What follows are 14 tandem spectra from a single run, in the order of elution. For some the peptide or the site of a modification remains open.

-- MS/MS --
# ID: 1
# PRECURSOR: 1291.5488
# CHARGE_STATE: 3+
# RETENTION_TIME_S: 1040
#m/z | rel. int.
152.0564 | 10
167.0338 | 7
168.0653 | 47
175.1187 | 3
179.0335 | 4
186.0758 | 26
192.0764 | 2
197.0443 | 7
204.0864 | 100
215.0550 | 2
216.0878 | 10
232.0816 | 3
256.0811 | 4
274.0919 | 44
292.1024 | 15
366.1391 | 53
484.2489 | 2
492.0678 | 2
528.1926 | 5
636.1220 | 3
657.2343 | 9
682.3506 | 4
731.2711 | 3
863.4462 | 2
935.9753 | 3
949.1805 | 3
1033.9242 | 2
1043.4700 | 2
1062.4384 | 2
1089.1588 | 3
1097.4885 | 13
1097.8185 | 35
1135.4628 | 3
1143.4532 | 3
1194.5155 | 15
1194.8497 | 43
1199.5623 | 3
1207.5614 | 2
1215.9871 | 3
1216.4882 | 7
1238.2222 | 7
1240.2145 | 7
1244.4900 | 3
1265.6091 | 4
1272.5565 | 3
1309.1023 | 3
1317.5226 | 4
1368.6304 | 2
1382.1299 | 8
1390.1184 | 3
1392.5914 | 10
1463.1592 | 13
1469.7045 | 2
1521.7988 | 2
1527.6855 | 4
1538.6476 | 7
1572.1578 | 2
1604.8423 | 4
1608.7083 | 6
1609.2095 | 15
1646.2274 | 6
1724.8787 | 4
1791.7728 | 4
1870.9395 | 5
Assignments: 175.1187 y1 +R, 484.2489 y4 +PPD, 682.3506 y6 +PT, 1265.6091 y12, 168.0653 ox HexNAc-2H2O, 186.0758 ox HexNAc-H2O, 204.0864 ox HexNAc, 274.0919 ox NeuAc-H2O, 292.1024 ox NeuAc, 366.1391 ox HexHexNAc, 528.1926 ox Hex2HexNAc, 657.2343 ox HexHexNAcNeuAc, 935.9753 Y1+Fuc²⁺, 1207.5614 Y5²⁺, 1521.7988 Y0, 1724.8787 Y1, 1870.9395 Y1+Fuc
Putative IDs:
1. KKPN[Glycan:HexNAc4Hex5Fuc1NeuAc2]ATAEPTPPDR | 90%
PTMs: an N-glycan of composition HexNAc4Hex5Fuc1NeuAc2 on N4
Formula: C155H254N26O87
Calculated monoisotopic mass: 3871.6251 Da
Error: -0.1 ppm
Stretches of unproven order: P3-E8, P9-T10, P11-D13

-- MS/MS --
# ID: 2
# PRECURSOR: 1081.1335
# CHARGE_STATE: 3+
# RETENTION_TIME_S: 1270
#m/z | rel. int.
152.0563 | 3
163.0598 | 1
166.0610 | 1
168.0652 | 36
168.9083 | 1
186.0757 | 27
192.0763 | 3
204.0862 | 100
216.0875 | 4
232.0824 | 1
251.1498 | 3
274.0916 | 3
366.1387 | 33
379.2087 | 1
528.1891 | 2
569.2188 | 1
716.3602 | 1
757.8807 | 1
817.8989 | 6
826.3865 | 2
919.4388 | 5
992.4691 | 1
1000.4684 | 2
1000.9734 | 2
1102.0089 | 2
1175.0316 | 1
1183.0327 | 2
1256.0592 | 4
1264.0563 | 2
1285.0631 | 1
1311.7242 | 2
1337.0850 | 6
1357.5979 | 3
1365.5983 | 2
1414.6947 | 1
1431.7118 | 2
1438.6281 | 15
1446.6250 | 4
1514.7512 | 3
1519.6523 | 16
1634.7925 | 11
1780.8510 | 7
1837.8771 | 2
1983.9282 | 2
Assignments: 826.3865 y6, 251.1498 b2 +IH, 379.2087 b3 +Q, 168.0652 ox HexNAc-2H2O, 186.0757 ox HexNAc-H2O, 204.0862 ox HexNAc, 366.1387 ox HexHexNAc, 528.1891 ox Hex2HexNAc, 716.3602 Y0²⁺, 817.8989 Y1²⁺, 919.4388 Y2²⁺, 992.4691 Y2+Fuc²⁺, 1000.4684 Y3²⁺, 1431.7118 Y0, 1634.7925 Y1, 1780.8510 Y1+Fuc, 1837.8771 Y2, 1983.9282 Y2+Fuc, 1000.9734 Y3²⁺ iso1
Putative IDs:
1. IHQN[Glycan:HexNAc5Hex4Fuc1]ITYQVC[Carbamidomethyl]R | 90%
PTMs: an N-glycan of composition HexNAc5Hex4Fuc1 on N4 and carbamidomethylation on C10
Formula: C131H213N25O67S
Calculated monoisotopic mass: 3240.3749 Da
Error: +1.2 ppm
Stretches of unproven order: I1-H2, N4-I5, T6-R11

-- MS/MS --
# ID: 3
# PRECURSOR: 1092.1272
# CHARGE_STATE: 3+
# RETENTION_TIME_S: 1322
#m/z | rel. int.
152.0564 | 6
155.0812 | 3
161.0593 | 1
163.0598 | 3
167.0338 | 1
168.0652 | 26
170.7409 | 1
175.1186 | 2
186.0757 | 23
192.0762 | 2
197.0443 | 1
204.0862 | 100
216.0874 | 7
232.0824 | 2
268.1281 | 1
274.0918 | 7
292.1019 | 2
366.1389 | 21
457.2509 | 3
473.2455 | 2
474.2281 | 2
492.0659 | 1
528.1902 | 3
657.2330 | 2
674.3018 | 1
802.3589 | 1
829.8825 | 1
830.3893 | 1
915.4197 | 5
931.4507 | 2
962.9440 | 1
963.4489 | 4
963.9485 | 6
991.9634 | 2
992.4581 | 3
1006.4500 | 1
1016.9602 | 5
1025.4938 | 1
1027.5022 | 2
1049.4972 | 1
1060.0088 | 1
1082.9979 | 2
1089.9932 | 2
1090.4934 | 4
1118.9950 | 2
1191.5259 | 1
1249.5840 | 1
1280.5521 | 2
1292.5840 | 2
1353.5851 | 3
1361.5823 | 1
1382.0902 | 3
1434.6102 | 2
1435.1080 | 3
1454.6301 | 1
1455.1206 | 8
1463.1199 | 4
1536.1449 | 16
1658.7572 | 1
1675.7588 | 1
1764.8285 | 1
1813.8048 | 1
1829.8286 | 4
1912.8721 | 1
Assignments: 175.1186 y1 +R, 457.2509 y4 +PGQ, 674.3018 y6 +GC[Carbamidomethyl], 802.3589 y7 +Q, 1006.4500 y9 +GF, 1292.5840 y12 +GTQ, 830.3893 y16²⁺, 155.0812 b2 +GP, 168.0652 ox HexNAc-2H2O, 186.0757 ox HexNAc-H2O, 204.0862 ox HexNAc, 366.1389 ox HexHexNAc, 528.1902 ox Hex2HexNAc, 1191.5259 Y3²⁺, 1353.5851 Y5²⁺
Putative IDs:
1. GPPGVNGTQGFQGC[Carbamidomethyl]PGQR carrying about 1461 Da of N-glycan of unsettled composition | 90%

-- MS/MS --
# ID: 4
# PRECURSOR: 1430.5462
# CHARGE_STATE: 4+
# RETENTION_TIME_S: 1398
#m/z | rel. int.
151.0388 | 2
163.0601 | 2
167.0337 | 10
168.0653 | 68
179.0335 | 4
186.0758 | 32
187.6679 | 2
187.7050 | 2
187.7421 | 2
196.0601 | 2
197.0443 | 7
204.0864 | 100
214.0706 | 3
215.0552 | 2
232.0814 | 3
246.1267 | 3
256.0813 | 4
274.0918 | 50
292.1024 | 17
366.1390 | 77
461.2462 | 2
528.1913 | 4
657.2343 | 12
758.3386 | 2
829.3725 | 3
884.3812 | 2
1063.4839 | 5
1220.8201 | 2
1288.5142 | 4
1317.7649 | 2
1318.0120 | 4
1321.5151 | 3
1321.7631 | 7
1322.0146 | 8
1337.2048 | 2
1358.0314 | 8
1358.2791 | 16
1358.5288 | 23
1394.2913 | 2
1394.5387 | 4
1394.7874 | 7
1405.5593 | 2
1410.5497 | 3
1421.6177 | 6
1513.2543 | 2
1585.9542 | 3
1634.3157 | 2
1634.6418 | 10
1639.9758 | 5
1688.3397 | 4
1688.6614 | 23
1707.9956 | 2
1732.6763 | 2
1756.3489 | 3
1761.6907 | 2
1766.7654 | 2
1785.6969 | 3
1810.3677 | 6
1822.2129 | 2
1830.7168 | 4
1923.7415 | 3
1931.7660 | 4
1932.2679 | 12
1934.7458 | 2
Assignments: no ion series assigned
Putative IDs: no confident match

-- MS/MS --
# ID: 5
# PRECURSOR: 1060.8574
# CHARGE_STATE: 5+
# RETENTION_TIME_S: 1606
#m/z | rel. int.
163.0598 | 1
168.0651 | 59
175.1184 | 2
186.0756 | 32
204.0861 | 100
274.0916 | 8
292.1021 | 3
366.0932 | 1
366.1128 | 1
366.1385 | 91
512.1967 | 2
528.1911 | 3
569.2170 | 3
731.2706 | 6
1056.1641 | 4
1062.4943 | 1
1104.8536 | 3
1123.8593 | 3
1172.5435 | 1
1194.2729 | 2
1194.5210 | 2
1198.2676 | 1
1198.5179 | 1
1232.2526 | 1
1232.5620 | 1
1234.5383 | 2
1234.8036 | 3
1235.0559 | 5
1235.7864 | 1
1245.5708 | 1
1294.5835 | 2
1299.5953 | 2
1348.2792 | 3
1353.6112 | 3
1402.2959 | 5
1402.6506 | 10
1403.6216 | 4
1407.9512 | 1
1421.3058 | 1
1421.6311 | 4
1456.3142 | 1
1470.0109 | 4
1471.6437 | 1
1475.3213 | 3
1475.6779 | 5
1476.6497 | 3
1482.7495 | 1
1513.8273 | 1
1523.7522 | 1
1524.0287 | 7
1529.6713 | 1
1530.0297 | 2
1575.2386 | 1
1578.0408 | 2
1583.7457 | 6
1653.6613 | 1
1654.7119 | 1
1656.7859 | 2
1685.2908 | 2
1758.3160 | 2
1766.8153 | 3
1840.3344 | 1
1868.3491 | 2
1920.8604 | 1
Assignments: no ion series assigned
Putative IDs: no reliable match

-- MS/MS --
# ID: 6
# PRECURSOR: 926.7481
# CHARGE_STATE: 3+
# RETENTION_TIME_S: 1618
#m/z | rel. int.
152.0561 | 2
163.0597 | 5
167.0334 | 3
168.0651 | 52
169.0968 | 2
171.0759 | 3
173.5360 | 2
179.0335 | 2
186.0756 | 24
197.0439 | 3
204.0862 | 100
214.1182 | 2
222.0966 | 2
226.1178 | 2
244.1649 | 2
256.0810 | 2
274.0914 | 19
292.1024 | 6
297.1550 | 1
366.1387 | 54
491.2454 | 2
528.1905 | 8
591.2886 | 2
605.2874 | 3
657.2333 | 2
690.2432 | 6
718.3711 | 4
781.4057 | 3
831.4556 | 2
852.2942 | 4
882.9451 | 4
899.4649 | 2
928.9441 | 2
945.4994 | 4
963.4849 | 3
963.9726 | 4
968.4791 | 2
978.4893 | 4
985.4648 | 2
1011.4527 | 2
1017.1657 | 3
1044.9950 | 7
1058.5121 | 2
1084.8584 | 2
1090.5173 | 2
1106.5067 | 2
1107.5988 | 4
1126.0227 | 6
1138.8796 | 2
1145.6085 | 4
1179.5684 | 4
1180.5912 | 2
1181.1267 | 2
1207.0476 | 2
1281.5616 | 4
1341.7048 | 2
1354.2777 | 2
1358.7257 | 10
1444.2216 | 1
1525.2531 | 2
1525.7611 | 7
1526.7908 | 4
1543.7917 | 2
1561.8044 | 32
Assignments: 491.2454 y4, 605.2874 y5 +N, 718.3711 y6 +L, 831.4556 y7 +I, 945.4994 y8 +N, 1145.6085 y10 +TV, 214.1182 b2 +NV, 297.1550 b3-H2O, 168.0651 ox HexNAc-2H2O, 186.0756 ox HexNAc-H2O, 204.0862 ox HexNAc, 366.1387 ox HexHexNAc, 528.1905 ox Hex2HexNAc, 781.4057 Y1²⁺, 882.9451 Y2²⁺, 963.9726 Y3²⁺, 1044.9950 Y4²⁺, 1126.0227 Y5²⁺, 1358.7257 Y0, 1561.8044 Y1
Putative IDs:
1. NVTVNILNDQTK, glycosylated (about 1420 Da of glycan, composition uncertain) | 90%

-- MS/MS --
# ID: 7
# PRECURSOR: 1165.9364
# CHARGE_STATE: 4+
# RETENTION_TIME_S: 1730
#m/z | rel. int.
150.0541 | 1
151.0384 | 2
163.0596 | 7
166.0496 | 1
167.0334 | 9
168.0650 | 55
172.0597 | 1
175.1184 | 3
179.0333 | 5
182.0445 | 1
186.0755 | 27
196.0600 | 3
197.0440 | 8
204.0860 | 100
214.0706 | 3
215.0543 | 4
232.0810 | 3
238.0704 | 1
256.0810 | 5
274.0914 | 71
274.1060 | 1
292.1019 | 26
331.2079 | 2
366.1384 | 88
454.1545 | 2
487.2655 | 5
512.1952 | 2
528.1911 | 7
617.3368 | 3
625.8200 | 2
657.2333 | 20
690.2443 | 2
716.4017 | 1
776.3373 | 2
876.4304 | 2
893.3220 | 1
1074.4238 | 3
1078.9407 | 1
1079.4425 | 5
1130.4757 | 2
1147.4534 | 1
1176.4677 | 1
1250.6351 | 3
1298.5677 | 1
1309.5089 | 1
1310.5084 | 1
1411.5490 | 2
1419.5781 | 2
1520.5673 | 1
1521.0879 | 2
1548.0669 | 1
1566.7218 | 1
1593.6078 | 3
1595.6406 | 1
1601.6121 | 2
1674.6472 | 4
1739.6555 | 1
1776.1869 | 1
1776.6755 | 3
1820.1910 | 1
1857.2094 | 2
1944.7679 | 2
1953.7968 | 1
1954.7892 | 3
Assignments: no ion series assigned
Putative IDs: no confident match

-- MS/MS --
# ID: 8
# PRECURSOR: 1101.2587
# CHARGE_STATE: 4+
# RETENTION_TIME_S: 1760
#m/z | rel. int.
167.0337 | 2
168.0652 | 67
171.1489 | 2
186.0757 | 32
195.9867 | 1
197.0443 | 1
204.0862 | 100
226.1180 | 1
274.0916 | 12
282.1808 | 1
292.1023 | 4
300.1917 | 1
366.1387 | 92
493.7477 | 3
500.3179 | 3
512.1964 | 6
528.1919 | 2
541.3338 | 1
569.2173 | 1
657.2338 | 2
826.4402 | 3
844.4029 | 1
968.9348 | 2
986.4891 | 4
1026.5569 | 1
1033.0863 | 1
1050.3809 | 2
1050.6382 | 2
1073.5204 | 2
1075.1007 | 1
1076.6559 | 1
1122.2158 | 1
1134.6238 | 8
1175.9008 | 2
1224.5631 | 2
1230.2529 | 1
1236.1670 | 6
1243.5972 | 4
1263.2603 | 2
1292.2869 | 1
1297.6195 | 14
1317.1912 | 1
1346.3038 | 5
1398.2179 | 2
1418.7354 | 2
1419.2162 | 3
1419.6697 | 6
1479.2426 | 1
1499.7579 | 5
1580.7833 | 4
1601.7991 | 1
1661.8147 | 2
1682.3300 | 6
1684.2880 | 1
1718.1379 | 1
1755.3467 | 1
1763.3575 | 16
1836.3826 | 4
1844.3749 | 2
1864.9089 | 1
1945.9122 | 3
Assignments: 826.4402 y7, 1026.5569 y9 +SI, 300.1917 b3 +VVT, 541.3338 b6 +VAA, 282.1808 b3-H2O, 171.1489 a2, 168.0652 ox HexNAc-2H2O, 186.0757 ox HexNAc-H2O, 204.0862 ox HexNAc, 366.1387 ox HexHexNAc, 512.1964 ox HexHexNAcFuc, 528.1919 ox Hex2HexNAc, 986.4891 Y5³⁺, 1033.0863 Y0²⁺, 1134.6238 Y1²⁺, 1236.1670 Y2²⁺, 1317.1912 Y3²⁺, 1398.2179 Y4²⁺, 1479.2426 Y5²⁺
Putative IDs:
1. VVTVAALGTNISIHKDEIGK, glycosylated (about 2337 Da of glycan, composition uncertain) | 90%

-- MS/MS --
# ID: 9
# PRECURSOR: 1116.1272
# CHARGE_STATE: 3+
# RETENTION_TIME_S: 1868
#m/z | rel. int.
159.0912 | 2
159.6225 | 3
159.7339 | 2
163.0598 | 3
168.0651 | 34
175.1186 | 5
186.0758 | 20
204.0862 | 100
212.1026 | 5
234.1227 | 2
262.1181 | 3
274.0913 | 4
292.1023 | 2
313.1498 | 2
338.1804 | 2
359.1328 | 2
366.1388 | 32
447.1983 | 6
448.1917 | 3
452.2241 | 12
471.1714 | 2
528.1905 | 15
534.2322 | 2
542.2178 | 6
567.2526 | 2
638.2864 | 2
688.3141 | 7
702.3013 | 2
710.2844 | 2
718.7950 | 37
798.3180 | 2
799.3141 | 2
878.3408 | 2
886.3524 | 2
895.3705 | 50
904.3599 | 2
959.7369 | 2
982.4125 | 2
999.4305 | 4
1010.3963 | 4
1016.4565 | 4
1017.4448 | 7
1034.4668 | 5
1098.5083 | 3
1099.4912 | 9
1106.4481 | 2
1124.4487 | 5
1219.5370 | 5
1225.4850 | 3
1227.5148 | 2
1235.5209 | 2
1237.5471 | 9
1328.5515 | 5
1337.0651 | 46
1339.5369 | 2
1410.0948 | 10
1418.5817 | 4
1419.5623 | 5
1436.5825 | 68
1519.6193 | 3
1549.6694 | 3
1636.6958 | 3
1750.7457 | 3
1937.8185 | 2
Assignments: 175.1186 y1 +R, 338.1804 y2 +Y, 452.2241 y3 +N, 567.2526 y4 +D, 638.2864 y5 +A, 798.3180 y6 +C[Carbamidomethyl], 895.3705 y7 +P, 448.1917 y7²⁺, 1010.3963 y8 +D, 1124.4487 y9 +N, 1225.4850 y10 +T, 1339.5369 y11 +N, 1436.5825 y12 +P, 718.7950 y12²⁺, 1549.6694 y13 +I, 1636.6958 y14 +S, 1750.7457 y15 +N, 262.1181 b2 +NF, 447.1983 b4 +NA, 534.2322 b5 +S, 1034.4668 b9, 878.3408 y7-NH3, 1418.5817 y12-H2O, 1419.5623 y12-NH3, 710.2844 y12-NH3²⁺, 359.1328 b3-NH3, 702.3013 b6-H2O, 904.3599 b8-NH3, 1016.4565 b9-H2O, 1017.4448 b9-NH3, 234.1227 a2, 168.0651 ox HexNAc-2H2O, 186.0758 ox HexNAc-H2O, 204.0862 ox HexNAc, 366.1388 ox HexHexNAc, 528.1905 ox Hex2HexNAc, 1235.5209 Y0²⁺, 1337.0651 Y1²⁺, 1410.0948 Y1+Fuc²⁺, 1519.6193 Y3²⁺, 212.1026 int PN, 313.1498 int PNT, 542.2178 int PNTND, 159.0912 imm(W), 799.3141 y6 iso1
Putative IDs:
1. NFNASWNSIPNTNDPC[Carbamidomethyl]ADNYR, glycosylated (about 876 Da of glycan, composition uncertain) | 90%

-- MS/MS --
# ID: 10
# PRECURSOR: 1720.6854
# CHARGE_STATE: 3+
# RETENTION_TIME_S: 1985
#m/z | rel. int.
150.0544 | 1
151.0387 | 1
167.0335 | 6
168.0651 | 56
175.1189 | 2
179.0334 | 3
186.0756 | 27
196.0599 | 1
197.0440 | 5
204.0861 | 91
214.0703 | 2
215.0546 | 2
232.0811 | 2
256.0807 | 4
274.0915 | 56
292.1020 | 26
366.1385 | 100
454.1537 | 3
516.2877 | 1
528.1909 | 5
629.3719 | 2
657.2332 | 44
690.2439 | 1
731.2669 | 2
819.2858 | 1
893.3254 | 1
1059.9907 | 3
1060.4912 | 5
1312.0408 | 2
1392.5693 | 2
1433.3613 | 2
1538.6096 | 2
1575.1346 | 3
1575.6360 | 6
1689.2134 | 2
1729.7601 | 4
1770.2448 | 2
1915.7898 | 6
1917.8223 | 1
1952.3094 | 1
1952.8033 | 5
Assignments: no ion series assigned
Putative IDs: no confident match

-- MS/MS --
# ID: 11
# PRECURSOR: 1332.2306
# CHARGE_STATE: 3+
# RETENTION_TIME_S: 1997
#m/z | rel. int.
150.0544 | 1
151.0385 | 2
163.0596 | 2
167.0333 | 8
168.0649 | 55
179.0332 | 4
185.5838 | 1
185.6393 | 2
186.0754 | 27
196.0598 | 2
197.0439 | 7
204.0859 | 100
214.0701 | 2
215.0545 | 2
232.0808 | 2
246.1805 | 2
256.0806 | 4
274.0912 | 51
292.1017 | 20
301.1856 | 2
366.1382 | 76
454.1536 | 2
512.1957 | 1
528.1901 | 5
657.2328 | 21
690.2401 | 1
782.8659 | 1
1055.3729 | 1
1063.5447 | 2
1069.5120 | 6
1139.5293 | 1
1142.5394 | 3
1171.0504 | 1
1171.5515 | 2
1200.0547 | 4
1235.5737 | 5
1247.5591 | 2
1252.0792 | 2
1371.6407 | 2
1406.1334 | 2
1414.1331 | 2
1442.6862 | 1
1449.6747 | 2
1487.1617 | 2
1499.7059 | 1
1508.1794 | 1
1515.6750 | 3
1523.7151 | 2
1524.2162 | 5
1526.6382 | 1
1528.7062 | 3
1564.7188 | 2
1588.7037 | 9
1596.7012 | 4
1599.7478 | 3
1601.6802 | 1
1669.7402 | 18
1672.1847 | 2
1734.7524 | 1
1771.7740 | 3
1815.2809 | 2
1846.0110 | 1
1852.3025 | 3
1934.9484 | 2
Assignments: no ion series assigned
Putative IDs: unidentified

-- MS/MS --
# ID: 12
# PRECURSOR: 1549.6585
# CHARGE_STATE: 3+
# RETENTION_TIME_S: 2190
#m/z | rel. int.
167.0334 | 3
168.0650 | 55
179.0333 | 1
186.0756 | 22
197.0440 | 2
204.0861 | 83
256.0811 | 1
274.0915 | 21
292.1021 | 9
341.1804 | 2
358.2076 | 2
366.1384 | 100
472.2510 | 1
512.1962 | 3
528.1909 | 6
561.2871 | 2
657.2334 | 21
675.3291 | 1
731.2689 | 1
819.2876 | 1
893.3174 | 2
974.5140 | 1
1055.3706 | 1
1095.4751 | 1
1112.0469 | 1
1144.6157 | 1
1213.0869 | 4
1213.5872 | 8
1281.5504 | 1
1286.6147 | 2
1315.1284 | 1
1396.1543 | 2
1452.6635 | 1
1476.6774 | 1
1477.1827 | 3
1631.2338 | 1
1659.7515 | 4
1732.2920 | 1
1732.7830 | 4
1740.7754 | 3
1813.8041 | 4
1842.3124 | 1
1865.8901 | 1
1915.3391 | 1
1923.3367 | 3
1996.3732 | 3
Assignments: 358.2076 y3 +PNK, 472.2510 y4 +N, 1095.4751 b11, 1281.5504 b12 +W, 341.1804 y3-NH3, 168.0650 ox HexNAc-2H2O, 186.0756 ox HexNAc-H2O, 204.0861 ox HexNAc, 274.0915 ox NeuAc-H2O, 292.1021 ox NeuAc, 366.1384 ox HexHexNAc, 512.1962 ox HexHexNAcFuc, 528.1909 ox Hex2HexNAc, 657.2334 ox HexHexNAcNeuAc, 1213.0869 Y1²⁺, 1476.6774 Y4²⁺, 1213.5872 Y1²⁺ iso1, 1477.1827 Y4²⁺ iso1
Putative IDs:
1. VMYTTQGGGEAWGISVLNPN[Glycan:HexNAc5Hex6Fuc1NeuAc1]K | 90%
PTMs: an N-glycan of composition HexNAc5Hex6Fuc1NeuAc1 on N20
Formula: C191H304N32O98S
Calculated monoisotopic mass: 4645.9509 Da
Error: +0.6 ppm
Stretches of unproven order: V1-A11, G13-L17, P19-K21

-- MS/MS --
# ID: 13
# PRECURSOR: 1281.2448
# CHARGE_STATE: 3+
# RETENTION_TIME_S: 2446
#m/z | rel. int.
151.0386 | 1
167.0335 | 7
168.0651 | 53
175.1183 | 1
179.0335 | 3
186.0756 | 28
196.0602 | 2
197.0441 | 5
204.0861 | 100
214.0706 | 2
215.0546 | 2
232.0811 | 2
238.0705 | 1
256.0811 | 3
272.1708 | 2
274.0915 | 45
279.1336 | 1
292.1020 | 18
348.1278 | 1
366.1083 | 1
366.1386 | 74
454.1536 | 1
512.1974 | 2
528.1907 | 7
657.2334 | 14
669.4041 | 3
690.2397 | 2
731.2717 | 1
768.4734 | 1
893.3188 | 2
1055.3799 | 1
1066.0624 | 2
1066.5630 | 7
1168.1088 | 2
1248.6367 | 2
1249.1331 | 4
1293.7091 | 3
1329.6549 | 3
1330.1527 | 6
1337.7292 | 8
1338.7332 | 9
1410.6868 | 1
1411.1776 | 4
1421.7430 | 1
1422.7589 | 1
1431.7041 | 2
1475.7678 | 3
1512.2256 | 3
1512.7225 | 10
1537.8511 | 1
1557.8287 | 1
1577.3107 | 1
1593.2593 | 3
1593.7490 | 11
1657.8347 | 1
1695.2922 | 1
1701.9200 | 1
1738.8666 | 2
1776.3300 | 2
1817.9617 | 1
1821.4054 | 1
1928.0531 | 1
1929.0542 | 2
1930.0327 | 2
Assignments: 175.1183 y1 +R, 272.1708 y2 +P, 669.4041 y6, 768.4734 y7 +V, 1337.7292 y12, 1537.8511 y14 +SL, 168.0651 ox HexNAc-2H2O, 186.0756 ox HexNAc-H2O, 204.0861 ox HexNAc, 274.0915 ox NeuAc-H2O, 292.1020 ox NeuAc, 366.1386 ox HexHexNAc, 528.1907 ox Hex2HexNAc, 657.2334 ox HexHexNAcNeuAc, 1066.0624 Y1²⁺, 1248.6367 Y3²⁺, 1329.6549 Y4²⁺, 1410.6868 Y5²⁺, 1928.0531 Y0, 1249.1331 Y3²⁺ iso1, 1330.1527 Y4²⁺ iso1, 1338.7332 y12 iso1, 1411.1776 Y5²⁺ iso1, 1929.0542 Y0 iso1
Putative IDs:
1. LNYSLPTGQWVGVQLPR with an N-glycan of about 1914 Da, composition not settled | 90%

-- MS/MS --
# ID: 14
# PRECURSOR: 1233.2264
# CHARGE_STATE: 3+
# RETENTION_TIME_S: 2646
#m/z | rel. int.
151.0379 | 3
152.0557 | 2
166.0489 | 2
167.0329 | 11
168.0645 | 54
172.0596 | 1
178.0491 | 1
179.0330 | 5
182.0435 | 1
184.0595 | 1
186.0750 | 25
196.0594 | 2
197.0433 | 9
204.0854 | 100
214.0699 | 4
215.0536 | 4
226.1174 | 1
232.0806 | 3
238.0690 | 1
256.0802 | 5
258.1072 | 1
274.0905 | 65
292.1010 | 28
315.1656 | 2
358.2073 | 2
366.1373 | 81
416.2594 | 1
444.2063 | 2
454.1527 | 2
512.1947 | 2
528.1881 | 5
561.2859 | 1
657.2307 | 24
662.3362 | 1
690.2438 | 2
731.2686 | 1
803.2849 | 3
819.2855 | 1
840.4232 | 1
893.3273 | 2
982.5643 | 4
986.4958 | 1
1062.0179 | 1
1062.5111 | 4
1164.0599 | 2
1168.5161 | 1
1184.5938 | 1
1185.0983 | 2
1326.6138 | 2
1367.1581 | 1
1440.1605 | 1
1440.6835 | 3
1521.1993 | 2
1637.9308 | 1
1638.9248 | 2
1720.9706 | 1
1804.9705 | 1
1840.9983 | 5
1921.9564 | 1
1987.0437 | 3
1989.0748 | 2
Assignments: no ion series assigned
Putative IDs: unknown

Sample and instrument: Protease: trypsin. Precursor fragmentation: HCD.